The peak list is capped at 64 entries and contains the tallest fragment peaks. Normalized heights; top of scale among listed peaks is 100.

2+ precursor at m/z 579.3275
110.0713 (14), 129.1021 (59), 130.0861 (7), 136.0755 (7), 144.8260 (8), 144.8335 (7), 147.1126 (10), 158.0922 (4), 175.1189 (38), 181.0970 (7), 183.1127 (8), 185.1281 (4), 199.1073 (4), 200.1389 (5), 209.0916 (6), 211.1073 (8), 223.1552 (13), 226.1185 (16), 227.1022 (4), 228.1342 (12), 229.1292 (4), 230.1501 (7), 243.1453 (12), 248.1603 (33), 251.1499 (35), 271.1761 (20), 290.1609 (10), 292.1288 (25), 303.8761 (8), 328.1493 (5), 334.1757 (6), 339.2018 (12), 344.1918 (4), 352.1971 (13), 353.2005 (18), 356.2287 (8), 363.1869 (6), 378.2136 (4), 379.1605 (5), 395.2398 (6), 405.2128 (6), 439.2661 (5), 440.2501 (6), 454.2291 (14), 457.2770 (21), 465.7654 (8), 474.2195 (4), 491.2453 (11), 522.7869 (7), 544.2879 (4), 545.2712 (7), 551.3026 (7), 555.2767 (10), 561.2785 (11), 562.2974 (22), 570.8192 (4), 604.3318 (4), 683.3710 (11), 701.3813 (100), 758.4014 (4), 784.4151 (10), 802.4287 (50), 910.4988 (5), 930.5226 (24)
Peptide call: LNKTPIQDTK [near certain]
Formula: C50H88N14O17
Error: -4.1 ppm
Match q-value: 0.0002
Source protein: Titin (TTN, Q8WZ42)
Fragment annotation: {"y1-H2O": 129.1021, "y1-NH3": 130.0861, "y1": 147.1126, "internal TP-H2O": 181.0970, "internal TP": 199.1073, "a2": 200.1389, "b2-NH3": 211.1073, "b2": 228.1342, "y2-H2O": 230.1501, "internal NK": 243.1453, "y2": 248.1603, "b3-NH3": 339.2018, "internal NKT": 344.1918, "b3": 356.2287, "y3": 363.1869, "b4-H2O": 439.2661, "b4-NH3": 440.2501, "internal PIQD": 454.2291, "b4": 457.2770, "y8^2": 465.7654, "y4-NH3": 474.2195, "y4": 491.2453, "y9^2": 522.7869, "internal PIQDT": 555.2767, "parent-NH3^2": 570.8192, "y5": 604.3318, "y6-H2O": 683.3710, "y6": 701.3813, "y7-H2O": 784.4151, "y7": 802.4287, "b8": 910.4988, "y8": 930.5226}

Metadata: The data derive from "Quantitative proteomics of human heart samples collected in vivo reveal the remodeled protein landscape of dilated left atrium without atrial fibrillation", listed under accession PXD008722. Source species: Homo sapiens. Proteins were digested with trypsin. Precursors were fragmented using HCD; instrument: Q Exactive.